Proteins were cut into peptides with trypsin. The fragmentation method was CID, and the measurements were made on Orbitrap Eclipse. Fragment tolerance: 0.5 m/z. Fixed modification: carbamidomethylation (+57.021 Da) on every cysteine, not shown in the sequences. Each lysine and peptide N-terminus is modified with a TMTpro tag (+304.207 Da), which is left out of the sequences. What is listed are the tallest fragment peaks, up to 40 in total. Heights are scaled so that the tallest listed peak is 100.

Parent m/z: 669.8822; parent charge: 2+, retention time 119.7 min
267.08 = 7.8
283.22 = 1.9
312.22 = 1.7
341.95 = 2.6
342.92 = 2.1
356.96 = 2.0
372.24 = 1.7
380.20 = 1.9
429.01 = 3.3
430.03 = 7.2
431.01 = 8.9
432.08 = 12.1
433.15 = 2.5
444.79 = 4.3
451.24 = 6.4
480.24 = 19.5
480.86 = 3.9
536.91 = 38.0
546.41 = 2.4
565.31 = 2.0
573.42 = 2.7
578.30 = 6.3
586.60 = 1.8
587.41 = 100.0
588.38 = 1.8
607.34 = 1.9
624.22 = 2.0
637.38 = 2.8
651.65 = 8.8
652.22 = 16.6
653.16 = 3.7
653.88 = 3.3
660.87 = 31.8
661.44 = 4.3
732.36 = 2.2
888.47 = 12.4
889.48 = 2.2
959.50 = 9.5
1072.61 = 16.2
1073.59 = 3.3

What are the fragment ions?
y2: 267.08
y3: 380.20
y4: 451.24
b3: 546.41
b5: 732.36
b7: 888.47
b8: 959.50
b9: 1072.61
parent-H2O++: 660.87
b7 isotope: 889.48
b9 isotope: 1073.59

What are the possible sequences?
AGLGEGVALTF, confident